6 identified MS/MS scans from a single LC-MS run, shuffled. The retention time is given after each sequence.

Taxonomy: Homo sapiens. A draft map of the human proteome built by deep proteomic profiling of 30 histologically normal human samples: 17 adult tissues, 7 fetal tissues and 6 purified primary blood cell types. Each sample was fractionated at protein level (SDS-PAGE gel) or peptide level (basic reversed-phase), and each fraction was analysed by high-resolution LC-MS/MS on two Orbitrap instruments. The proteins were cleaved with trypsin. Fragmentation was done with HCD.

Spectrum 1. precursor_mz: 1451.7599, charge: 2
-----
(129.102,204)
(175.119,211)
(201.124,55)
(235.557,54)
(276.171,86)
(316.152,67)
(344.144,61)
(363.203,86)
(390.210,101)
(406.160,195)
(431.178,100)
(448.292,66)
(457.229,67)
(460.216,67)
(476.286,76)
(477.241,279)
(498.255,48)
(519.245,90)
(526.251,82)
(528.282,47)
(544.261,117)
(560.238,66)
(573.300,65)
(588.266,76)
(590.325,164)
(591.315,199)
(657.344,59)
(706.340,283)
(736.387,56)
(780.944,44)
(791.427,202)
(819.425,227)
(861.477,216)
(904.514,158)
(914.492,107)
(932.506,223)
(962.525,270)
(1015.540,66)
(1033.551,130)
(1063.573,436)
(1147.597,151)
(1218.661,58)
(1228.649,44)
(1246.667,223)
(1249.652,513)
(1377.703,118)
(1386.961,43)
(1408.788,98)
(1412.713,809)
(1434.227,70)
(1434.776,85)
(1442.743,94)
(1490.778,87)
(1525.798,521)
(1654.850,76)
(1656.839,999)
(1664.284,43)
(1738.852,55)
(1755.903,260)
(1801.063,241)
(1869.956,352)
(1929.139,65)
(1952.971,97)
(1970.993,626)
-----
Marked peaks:
175.119 → y1
201.124 → int(SL)
276.171 → b2
316.152 → int(SLD)
344.144 → int(LDD)
363.203 → b3
390.210 → y3
431.178 → int(SLDD)
448.292 → a4
457.229 → int(LDDL)
460.216 → y4-NH3
476.286 → b4
477.241 → y4
573.300 → b5-H2O
590.325 → y5
591.315 → b5
706.340 → b6
791.427 → a7
819.425 → b7
861.477 → y8
904.514 → a8
914.492 → b8-H2O
932.506 → b8
962.525 → y9
1015.540 → b9-H2O
1033.551 → b9
1063.573 → y10
1147.597 → b10
1228.649 → b11-H2O
1246.667 → b11
1249.652 → y11
1377.703 → b12
1412.713 → y12
1442.743 → parent-H2O^2+
1490.778 → b13
1525.798 → y13
1656.839 → y14
1755.903 → y15
1869.956 → y16
1952.971 → y17-H2O
1970.993 → y17
Top hit: KFSLDDLLTNVMLYWTTGTIISSQR (very high, 99%)
Elution time: 80.0 minutes

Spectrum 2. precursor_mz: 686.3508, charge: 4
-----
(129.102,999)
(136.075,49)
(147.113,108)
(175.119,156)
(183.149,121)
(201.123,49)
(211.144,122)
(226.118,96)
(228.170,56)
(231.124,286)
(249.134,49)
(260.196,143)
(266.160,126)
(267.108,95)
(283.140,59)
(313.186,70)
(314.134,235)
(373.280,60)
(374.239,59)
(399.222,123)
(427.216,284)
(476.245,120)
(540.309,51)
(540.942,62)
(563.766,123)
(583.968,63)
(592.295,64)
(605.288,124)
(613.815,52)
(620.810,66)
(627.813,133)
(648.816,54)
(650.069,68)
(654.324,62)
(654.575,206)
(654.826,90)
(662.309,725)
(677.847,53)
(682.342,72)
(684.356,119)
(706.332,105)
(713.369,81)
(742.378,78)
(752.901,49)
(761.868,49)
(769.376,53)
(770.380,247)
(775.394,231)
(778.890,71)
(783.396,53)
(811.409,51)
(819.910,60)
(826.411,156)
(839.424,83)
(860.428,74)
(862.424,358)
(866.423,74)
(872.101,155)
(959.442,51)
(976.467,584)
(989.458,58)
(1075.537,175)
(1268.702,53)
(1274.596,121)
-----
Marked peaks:
175.119 → y1
201.123 → int(SL)
228.170 → int(KV)
249.134 → b2-NH3
266.160 → b2
267.108 → int(HE)
313.186 → int(AALG)
476.245 → y4
592.295 → b10^2+
605.288 → y5
627.813 → b11^2+
654.324 → y24^4+
662.309 → y6
684.356 → b12^2+
713.369 → b20^3+
761.868 → b14-NH3^2+
770.380 → b14^2+
775.394 → y7
783.396 → y22^3+
826.411 → y23^3+
862.424 → y8
866.423 → b7-H2O
872.101 → y24^3+
959.442 → y9-NH3
976.467 → y9
1075.537 → y10
Top hit: KHEGFERDLAALGDKVNSLGETAER (very high, 99%)
Elution time: 47.9 minutes

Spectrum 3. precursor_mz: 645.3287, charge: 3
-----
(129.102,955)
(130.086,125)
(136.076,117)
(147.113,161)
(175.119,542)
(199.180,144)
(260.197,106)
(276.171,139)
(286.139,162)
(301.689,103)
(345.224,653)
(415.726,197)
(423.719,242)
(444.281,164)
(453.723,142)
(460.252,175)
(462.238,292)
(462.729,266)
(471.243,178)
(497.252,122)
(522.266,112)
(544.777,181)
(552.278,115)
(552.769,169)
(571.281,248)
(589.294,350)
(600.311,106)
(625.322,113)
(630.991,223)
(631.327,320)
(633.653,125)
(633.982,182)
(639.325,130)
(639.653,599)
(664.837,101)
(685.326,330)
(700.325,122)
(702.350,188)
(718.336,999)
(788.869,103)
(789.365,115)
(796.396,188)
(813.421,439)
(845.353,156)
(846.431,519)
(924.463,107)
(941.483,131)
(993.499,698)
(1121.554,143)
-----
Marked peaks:
129.102 → a1
175.119 → y1
276.171 → int(FK)
286.139 → int(DGL)
345.224 → y3
423.719 → y7^2+
460.252 → y4
462.238 → b7-H2O^2+
462.729 → b7-NH3^2+
471.243 → b7^2+
497.252 → y8^2+
544.777 → b8^2+
552.278 → y9-H2O^2+
552.769 → y9-NH3^2+
571.281 → b4
589.294 → y5
600.311 → b9-NH3^2+
639.325 → parent-H2O^3+
639.653 → parent-NH3^3+
664.837 → b10-NH3^2+
685.326 → b5
700.325 → y6-H2O
718.336 → y6
796.396 → b6-NH3
813.421 → b6
846.431 → y7
941.483 → b7
993.499 → y8
1121.554 → y9
Top hit: [Carbamyl]-LREENKQFKEEDGLR (very high, 99%)
Elution time: 27.7 minutes

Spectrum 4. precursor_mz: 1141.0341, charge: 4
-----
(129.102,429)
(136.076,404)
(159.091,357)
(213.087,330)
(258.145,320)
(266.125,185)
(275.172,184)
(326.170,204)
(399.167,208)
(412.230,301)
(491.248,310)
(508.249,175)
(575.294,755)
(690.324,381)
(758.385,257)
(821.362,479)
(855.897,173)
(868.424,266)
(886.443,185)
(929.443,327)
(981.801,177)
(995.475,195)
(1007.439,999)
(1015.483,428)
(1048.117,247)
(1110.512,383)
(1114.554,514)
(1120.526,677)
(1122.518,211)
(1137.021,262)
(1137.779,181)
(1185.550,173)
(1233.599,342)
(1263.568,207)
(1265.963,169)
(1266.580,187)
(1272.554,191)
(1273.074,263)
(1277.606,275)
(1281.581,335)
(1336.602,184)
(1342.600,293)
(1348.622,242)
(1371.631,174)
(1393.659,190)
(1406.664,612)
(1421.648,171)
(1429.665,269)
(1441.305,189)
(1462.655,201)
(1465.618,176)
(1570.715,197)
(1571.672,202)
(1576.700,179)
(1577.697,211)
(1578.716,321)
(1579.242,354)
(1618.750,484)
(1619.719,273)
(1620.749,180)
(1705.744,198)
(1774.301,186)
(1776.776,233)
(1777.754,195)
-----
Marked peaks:
129.102 → y1-H2O
136.076 → Imm-Y
159.091 → Imm-W
213.087 → int(PD)
258.145 → y2-NH3
266.125 → int(HQ)
275.172 → y2
399.167 → int(PDW)
412.230 → y3
508.249 → b8^2+
575.294 → y4
690.324 → y5
758.385 → b6
821.362 → y6
868.424 → y21^3+
886.443 → b7
981.801 → y24^3+
1007.439 → y7
1015.483 → b8
1114.554 → b9
1120.526 → y8
1185.550 → b30^3+
1233.599 → y9
1263.568 → b21-H2O^2+
1272.554 → b21^2+
1277.606 → b10
1336.602 → b22^2+
1348.622 → y10
1406.664 → b11
1429.665 → b35^3+
1462.655 → y11
1576.700 → y12
1577.697 → y12 M+1
1618.750 → b13
1705.744 → y13
1776.776 → y14
Top hit: KLNEC[Carbamidomethyl]LQEVYEPDWPGRDEANKIAENNDLLWMDYHQK (very high, 99%)
Elution time: 56.0 minutes

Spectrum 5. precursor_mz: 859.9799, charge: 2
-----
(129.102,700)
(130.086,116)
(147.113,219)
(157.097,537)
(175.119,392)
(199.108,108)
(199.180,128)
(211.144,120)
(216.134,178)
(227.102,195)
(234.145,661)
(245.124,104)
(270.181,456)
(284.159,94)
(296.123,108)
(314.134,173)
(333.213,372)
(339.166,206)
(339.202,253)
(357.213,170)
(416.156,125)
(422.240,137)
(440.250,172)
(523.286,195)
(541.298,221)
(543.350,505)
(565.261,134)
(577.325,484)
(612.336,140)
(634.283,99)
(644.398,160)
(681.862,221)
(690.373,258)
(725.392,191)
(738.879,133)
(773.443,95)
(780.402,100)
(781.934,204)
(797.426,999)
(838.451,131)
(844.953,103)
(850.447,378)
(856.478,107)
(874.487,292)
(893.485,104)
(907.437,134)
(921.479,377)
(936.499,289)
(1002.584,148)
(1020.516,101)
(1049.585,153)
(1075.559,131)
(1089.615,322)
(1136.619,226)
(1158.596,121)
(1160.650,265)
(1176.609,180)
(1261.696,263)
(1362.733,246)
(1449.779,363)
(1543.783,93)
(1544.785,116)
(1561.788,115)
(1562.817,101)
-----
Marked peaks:
129.102 → a1
130.086 → y1-NH3
147.113 → y1
157.097 → b1
199.108 → int(TP)
211.144 → int(PI)
216.134 → y2-H2O
234.145 → y2
270.181 → b2
333.213 → y3
339.202 → b3-H2O
357.213 → b3
440.250 → b4-H2O
541.298 → b5-H2O
543.350 → y5
612.336 → b6-H2O
644.398 → y6
725.392 → y14^2+
773.443 → y7
781.934 → y15^2+
856.478 → y8-H2O
874.487 → y8
1002.584 → y9
1075.559 → b10
1089.615 → y10
1158.596 → b11-H2O
1160.650 → y11
1176.609 → b11
1261.696 → y12
1449.779 → y14
Top hit: [Carbamyl]-IISTTASKTETPIVSK (very high, 99%)
Elution time: 40.5 minutes

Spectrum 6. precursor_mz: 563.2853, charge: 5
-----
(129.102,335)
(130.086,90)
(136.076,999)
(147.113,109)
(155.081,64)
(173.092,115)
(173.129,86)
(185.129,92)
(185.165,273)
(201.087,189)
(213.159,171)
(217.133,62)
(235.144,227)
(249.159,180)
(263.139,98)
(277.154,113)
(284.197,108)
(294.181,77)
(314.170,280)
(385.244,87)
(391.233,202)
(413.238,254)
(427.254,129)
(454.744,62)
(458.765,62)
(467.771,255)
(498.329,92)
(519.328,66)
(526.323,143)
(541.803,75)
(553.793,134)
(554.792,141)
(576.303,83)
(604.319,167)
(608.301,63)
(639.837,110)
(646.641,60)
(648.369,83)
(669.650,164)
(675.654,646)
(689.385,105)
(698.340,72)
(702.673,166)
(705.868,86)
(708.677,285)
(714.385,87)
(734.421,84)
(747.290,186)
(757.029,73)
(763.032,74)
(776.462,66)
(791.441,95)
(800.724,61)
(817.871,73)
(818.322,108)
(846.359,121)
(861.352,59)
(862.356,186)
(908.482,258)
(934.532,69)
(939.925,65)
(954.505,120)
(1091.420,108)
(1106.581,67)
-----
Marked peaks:
129.102 → y1-H2O
130.086 → y1-NH3
136.076 → Imm-Y
147.113 → y1
155.081 → int(AT-H2O)
173.092 → int(AT)
185.129 → int(LA)
185.165 → a2
201.087 → int(AE)
213.159 → b2
235.144 → int(YV-CO)
263.139 → int(YV)
277.154 → y2-NH3
284.197 → b3
294.181 → y2
314.170 → int(LAE)
385.244 → a4
391.233 → y3
413.238 → b4
427.254 → int(LAEL)
458.765 → y8-H2O^2+
467.771 → y8^2+
498.329 → a5
519.328 → y4
526.323 → b5
553.793 → y10^2+
604.319 → y11^2+
608.301 → y17^3+
639.837 → y12^2+
646.641 → y18^3+
648.369 → y5
675.654 → y19^3+
689.385 → b6
708.677 → y20^3+
763.032 → y21^3+
776.462 → y6
800.724 → y22^3+
934.532 → y8
1106.581 → y10
Top hit: VLAELYVSDREGSDATGDGTKEKPFK (very high, 99%)
Elution time: 33.7 minutes